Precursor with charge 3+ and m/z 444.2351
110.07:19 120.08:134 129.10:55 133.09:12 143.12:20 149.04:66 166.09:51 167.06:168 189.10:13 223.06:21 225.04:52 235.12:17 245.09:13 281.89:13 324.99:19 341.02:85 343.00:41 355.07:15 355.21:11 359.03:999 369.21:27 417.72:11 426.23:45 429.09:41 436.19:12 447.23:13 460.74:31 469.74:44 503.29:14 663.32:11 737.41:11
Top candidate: KFNLPHNSLNF (0.90)
Molecular formula: C62H91N17O16
Theoretical neutral mass: 1329.6830 Da
Error: +0.4 ppm
Explained intensity: 18%
Observed mass: 1329.683 Da
Specificity: one end was not made by the enzyme
Residues whose order the peaks leave open: K1-H6, L9-N10
Explained peaks: 110.07 = imm H, 120.08 = imm F, 166.09 = y1, 369.21 = b6++, 417.72 = b7-NH3++, 426.23 = b7++, 460.74 = b8-H2O++, 469.74 = b8++, 737.41 = b6

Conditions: The protein sample was treated with trypsin for digestion. Note that the data were acquired on Q Exactive with HCD fragmentation.